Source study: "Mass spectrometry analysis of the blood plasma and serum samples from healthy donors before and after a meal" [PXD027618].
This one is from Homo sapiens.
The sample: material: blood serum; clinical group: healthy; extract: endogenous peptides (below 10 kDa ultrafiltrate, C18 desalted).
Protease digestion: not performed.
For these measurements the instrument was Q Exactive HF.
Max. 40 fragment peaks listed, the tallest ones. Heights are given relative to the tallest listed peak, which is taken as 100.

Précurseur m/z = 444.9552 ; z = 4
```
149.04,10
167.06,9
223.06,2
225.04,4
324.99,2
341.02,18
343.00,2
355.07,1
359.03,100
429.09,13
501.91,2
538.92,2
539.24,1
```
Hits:
#1 GSEADHEGTHSTKRGHA: tentative, 60%
Neutral mass: 1775.792 Da
Interpreted peaks: y14+++ = 501.91